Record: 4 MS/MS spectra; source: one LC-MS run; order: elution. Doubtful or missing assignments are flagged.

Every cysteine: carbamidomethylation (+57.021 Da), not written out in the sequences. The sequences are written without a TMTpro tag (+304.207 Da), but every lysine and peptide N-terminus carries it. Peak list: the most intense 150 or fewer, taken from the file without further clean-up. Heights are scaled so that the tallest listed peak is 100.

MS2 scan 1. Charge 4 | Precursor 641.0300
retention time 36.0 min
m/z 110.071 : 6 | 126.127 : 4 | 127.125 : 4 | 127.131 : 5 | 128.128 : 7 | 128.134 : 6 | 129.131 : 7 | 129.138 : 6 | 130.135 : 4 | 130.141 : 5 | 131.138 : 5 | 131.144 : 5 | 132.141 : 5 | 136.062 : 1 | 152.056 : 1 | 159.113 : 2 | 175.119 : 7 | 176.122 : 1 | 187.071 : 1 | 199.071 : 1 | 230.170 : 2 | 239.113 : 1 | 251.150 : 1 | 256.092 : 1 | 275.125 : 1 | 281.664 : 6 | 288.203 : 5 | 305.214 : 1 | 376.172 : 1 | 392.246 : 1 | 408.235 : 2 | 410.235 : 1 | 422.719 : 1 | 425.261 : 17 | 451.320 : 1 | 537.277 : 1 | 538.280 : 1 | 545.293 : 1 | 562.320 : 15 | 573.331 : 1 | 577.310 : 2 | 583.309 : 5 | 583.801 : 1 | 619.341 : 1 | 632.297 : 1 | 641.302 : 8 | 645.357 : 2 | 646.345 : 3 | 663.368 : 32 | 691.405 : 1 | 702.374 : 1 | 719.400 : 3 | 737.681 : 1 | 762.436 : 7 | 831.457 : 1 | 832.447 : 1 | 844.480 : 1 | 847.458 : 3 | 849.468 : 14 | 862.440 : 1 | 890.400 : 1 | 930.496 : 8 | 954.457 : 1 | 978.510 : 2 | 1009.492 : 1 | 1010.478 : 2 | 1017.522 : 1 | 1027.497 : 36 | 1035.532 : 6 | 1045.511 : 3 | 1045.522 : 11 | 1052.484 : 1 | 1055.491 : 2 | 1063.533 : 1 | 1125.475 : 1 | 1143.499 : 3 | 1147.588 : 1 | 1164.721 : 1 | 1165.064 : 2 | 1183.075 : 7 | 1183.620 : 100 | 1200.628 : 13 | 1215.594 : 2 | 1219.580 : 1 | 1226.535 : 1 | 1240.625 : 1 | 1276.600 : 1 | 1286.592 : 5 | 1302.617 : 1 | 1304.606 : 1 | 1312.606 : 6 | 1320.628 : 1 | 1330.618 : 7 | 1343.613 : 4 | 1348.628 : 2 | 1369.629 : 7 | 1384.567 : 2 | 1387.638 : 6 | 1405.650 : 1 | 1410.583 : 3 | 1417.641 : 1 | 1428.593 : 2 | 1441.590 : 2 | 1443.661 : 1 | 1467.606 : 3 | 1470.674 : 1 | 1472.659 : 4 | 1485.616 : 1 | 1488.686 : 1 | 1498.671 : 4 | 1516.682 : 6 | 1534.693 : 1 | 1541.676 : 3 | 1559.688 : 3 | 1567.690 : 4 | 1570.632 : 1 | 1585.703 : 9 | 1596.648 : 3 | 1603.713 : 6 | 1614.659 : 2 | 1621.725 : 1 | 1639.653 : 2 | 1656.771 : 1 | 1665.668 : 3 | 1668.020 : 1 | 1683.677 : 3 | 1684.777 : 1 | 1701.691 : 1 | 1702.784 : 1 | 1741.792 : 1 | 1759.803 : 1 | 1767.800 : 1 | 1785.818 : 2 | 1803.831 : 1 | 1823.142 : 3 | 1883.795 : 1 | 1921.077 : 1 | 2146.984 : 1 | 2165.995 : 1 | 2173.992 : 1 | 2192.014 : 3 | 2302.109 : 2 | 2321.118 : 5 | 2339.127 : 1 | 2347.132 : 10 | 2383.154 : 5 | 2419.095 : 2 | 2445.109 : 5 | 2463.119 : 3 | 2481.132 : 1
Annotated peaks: 175.119 = y1 | 288.203 = y2 | 425.261 = y3 | 562.320 = y4 | 281.664 = y4++ | 663.368 = y5 | 762.436 = y6 | 849.468 = y7 | 978.510 = y8 | 1035.532 = y9 | 719.400 = b3 | 847.458 = b4 | 1143.499 = b6 | 408.235 = y3-NH3 | 545.293 = y4-NH3 | 645.357 = y5-H2O | 646.345 = y5-NH3 | 831.457 = y7-H2O | 832.447 = y7-NH3 | 1017.522 = y9-H2O | 1219.580 = y11-H3PO4 | 1320.628 = y12-H3PO4 | 573.331 = b2-NH3 | 702.374 = b3-NH3 | 930.496 = b5-H3PO4 | 1045.522 = b6-H3PO4 | 1226.535 = b7-H2O | 1428.593 = b9-H3PO4 | 1485.616 = b10-H3PO4 | 1614.659 = b11-H3PO4 | 1701.691 = b12-H3PO4 | 691.405 = a3 | 376.172 = THH internal | 110.071 = imm(H) | 305.214 = intact tag | 126.127 = tag reporter | 127.125 = tag reporter | 127.131 = tag reporter | 128.128 = tag reporter | 128.134 = tag reporter | 129.131 = tag reporter | 129.138 = tag reporter | 130.135 = tag reporter | 130.141 = tag reporter | 131.138 = tag reporter | 131.144 = tag reporter | 132.141 = tag reporter | 176.122 = y1 iso1
Candidates, best first:
1. REEQT[+79.9663]DTS[+79.9663]DGESVTHHIR, 60%
2. REEQTDT[+79.9663]S[+79.9663]DGESVTHHIR, 20%
3. REEQT[+79.9663]DT[+79.9663]SDGESVTHHIR, 15%
The site of the modification is ambiguous.
Precursor neutral mass: 2560.091 Da

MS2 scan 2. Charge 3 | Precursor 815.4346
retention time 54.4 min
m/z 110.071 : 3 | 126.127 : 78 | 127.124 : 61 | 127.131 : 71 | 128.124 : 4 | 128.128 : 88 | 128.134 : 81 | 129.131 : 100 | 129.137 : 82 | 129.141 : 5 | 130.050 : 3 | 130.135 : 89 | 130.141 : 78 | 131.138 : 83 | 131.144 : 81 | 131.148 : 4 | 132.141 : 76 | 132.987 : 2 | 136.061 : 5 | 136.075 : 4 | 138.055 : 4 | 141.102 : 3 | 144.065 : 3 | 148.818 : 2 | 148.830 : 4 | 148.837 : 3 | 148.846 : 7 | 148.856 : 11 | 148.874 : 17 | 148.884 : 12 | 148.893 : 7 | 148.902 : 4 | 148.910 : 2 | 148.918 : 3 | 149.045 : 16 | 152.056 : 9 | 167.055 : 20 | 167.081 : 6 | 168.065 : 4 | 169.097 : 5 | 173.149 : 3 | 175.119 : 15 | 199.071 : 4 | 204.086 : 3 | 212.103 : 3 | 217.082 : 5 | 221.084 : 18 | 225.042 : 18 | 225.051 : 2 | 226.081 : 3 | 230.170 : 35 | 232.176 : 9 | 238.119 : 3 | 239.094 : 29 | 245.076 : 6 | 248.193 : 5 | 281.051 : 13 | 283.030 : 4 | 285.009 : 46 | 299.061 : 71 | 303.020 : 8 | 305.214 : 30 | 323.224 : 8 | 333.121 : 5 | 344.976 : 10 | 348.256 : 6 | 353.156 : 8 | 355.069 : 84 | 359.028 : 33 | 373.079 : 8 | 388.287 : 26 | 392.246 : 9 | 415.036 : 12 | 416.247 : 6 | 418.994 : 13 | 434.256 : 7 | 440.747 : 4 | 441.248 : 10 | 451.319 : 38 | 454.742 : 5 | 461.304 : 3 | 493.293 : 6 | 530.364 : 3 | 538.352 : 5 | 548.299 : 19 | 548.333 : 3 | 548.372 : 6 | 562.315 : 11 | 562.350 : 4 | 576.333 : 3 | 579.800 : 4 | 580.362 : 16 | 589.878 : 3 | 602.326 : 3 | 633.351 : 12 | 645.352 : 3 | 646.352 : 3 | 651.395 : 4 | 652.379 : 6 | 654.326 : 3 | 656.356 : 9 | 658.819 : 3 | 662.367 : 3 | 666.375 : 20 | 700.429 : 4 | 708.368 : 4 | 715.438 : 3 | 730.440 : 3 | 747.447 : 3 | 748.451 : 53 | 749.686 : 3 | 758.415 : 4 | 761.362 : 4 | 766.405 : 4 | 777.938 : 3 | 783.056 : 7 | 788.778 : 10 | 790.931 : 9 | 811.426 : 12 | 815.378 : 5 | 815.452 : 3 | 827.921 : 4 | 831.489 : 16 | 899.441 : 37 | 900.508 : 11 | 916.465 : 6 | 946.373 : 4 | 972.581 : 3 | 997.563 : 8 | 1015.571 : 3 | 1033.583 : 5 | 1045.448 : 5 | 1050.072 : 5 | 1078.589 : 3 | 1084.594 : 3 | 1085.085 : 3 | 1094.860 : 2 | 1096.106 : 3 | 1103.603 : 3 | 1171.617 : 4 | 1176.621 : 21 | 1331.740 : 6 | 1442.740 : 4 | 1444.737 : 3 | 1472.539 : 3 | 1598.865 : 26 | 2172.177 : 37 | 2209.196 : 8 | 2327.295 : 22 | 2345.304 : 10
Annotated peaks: 451.319 = y1 | 580.362 = y2 | 651.395 = y3 | 748.451 = y4 | 392.246 = b1 | 493.293 = b2 | 656.356 = b3 | 899.441 = b5 | 1331.740 = b6 | 666.375 = b6++ | 758.415 = b8++ | 562.350 = y2-H2O | 730.440 = y4-H2O | 831.489 = y5-H3PO4 | 416.247 = y5-H3PO4++ | 1015.571 = y7-H3PO4 | 766.405 = b4-H2O | 1598.865 = b9-H3PO4 | 136.075 = imm(Y) | 305.214 = intact tag | 126.127 = tag reporter | 127.124 = tag reporter | 127.131 = tag reporter | 128.124 = tag reporter | 128.128 = tag reporter | 128.134 = tag reporter | 129.131 = tag reporter | 129.137 = tag reporter | 129.141 = tag reporter | 130.135 = tag reporter | 130.141 = tag reporter | 131.138 = tag reporter | 131.144 = tag reporter | 131.148 = tag reporter | 132.141 = tag reporter
Candidates, best first:
1. STYQDKPST[+79.9663]PAEK, 98%
Cleavages seen: 10 of 12
Precursor neutral mass: 2443.282 Da

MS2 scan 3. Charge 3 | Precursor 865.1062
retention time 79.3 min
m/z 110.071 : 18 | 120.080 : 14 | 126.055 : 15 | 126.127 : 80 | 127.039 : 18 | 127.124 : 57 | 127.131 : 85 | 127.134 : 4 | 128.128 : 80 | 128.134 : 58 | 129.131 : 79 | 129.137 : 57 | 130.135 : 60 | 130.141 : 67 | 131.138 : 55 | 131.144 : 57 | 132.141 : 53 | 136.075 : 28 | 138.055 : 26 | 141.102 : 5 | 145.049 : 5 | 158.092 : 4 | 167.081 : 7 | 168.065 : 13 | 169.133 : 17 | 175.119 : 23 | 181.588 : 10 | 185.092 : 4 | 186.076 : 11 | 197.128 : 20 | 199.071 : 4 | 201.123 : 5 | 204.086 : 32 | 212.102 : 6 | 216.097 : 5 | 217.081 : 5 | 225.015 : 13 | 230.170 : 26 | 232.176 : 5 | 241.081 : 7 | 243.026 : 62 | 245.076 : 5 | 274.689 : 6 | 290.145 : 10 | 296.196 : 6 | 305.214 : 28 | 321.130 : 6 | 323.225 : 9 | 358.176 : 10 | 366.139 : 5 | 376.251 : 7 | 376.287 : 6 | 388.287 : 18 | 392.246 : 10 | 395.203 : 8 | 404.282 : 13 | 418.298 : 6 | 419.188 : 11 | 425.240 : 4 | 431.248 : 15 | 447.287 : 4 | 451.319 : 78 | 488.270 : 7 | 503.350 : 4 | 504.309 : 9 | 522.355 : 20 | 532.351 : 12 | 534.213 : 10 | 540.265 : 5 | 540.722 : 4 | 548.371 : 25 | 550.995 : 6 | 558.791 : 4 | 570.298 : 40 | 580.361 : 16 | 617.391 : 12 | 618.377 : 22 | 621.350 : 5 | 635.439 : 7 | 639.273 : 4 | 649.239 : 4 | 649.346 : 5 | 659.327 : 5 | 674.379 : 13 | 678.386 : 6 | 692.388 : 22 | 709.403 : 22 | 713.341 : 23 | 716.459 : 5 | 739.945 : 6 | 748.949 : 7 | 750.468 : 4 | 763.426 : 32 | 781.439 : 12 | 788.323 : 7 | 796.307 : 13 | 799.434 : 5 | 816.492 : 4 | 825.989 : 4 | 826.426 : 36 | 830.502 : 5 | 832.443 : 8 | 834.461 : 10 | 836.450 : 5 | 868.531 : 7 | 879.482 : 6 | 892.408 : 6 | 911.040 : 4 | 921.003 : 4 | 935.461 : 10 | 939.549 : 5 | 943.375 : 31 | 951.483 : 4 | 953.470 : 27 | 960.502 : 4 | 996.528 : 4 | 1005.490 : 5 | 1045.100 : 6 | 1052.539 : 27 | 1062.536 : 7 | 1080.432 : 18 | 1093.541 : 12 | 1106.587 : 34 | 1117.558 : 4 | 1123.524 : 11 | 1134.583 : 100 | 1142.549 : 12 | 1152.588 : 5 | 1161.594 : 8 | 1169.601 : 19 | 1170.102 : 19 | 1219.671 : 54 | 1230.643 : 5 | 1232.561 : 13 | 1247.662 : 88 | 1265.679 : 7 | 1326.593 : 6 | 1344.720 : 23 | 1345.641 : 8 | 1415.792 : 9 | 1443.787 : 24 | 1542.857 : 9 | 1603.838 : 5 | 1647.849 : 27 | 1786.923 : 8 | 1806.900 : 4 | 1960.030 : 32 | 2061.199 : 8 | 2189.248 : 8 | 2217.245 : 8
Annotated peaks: 451.319 = y1 | 580.361 = y2 | 709.403 = y3 | 953.470 = y5 | 1052.539 = y6 | 376.251 = b1 | 532.351 = b2 | 1232.561 = b8 | 1345.641 = b9 | 935.461 = y5-H2O | 1230.643 = y8-H2O | 678.386 = b3-NH3 | 431.248 = b5-H3PO4++ | 1134.583 = b8-H3PO4 | 1247.662 = b9-H3PO4 | 1344.720 = b10-H3PO4 | 713.341 = b10-NH3++ | 1443.787 = b11-H3PO4 | 1542.857 = b12-H3PO4 | 836.450 = b13-H3PO4++ | 1786.923 = b14-H3PO4 | 832.443 = precursor-H3PO4+++ | 296.196 = PVV internal | 425.240 = PVVE internal | 540.265 = PVVED internal | 136.075 = imm(Y) | 305.214 = intact tag | 126.127 = tag reporter | 127.124 = tag reporter | 127.131 = tag reporter | 127.134 = tag reporter | 128.128 = tag reporter | 128.134 = tag reporter | 129.131 = tag reporter | 129.137 = tag reporter | 130.135 = tag reporter | 130.141 = tag reporter | 131.138 = tag reporter | 131.144 = tag reporter | 132.141 = tag reporter
Candidates, best first:
1. ARYPS[+79.9663]GSEIPVVEDEEK, 95%
Cleavages seen: 9 of 16
Precursor neutral mass: 2592.297 Da

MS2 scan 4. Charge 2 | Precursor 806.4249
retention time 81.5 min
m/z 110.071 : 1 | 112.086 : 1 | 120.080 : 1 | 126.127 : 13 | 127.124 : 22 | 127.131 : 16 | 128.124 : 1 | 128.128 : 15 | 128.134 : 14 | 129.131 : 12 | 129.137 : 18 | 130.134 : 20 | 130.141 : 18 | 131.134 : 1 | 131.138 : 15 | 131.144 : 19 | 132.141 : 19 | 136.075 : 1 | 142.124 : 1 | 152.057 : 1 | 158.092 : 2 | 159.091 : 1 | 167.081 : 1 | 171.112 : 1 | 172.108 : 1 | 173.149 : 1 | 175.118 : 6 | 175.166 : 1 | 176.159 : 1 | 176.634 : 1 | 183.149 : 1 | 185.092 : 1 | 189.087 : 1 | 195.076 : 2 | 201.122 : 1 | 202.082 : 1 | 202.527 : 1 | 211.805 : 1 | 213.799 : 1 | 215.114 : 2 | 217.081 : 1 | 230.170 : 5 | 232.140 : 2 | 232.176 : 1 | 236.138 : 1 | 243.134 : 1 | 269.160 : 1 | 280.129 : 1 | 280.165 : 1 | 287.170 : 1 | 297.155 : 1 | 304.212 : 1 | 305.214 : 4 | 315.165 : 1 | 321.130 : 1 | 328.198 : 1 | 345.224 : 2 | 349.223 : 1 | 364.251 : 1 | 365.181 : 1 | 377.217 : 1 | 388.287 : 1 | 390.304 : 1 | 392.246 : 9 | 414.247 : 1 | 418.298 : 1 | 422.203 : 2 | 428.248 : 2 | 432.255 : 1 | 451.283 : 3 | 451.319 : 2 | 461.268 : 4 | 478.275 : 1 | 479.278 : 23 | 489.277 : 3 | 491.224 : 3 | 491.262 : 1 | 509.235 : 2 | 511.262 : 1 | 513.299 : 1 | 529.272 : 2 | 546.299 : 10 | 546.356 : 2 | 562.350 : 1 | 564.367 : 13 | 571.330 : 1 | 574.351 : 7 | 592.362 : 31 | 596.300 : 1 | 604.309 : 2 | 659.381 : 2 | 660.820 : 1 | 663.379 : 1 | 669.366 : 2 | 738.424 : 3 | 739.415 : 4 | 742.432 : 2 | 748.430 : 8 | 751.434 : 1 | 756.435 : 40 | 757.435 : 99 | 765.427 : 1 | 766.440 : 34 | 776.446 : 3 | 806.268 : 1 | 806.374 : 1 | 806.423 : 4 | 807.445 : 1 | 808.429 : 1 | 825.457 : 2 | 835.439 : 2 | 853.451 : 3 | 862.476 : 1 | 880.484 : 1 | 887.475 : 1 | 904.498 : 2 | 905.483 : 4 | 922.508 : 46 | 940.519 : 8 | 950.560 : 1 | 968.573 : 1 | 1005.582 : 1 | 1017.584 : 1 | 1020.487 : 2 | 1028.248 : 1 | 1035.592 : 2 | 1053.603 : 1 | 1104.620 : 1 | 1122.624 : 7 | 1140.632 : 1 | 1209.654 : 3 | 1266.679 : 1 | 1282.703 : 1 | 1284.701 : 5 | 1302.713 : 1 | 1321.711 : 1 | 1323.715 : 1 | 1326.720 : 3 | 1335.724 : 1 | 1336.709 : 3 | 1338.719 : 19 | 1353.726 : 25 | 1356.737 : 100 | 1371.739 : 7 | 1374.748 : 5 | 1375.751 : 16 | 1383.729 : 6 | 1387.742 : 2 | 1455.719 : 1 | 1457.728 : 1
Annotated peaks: 175.118 = y1 | 232.140 = y2 | 345.224 = y3 | 432.255 = y4 | 489.277 = y5 | 546.299 = y6 | 659.381 = y7 | 756.435 = y8 | 1020.487 = y10 | 392.246 = b1 | 479.278 = b2 | 592.362 = b3 | 158.092 = y1-NH3 | 215.114 = y2-NH3 | 328.198 = y3-NH3 | 414.247 = y4-H2O | 529.272 = y6-NH3 | 738.424 = y8-H2O | 739.415 = y8-NH3 | 825.457 = y9-H3PO4 | 922.508 = y10-H3PO4 | 1035.592 = y11-H3PO4 | 1122.624 = y12-H3PO4 | 461.268 = b2-H2O | 574.351 = b3-H2O | 968.573 = b7-H3PO4 | 364.251 = a1 | 451.283 = a2 | 564.367 = a3 | 757.435 = precursor-H3PO4++ | 806.423 = precursor++ | 171.112 = IG internal | 201.122 = SI internal | 202.082 = GGS internal | 315.165 = IGGS internal | 112.086 = imm(R-NH3) | 305.214 = intact tag | 126.127 = tag reporter | 127.124 = tag reporter | 127.131 = tag reporter | 128.124 = tag reporter | 128.128 = tag reporter | 128.134 = tag reporter | 129.131 = tag reporter | 129.137 = tag reporter | 130.134 = tag reporter | 130.141 = tag reporter | 131.134 = tag reporter | 131.138 = tag reporter | 131.144 = tag reporter | 132.141 = tag reporter
Candidates, best first:
1. SSIPS[+79.9663]PIGGSLGR, 99%
Cleavages seen: 11 of 12
Precursor neutral mass: 1610.835 Da

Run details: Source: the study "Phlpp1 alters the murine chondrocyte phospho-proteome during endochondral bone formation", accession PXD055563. This one is from Mus musculus. The sample: material: chondrocytes; extract: phosphopeptide enriched (Fe-NTA); fraction: 11. enzyme=trypsin. Measurements were performed with Orbitrap Fusion Lumos as the instrument.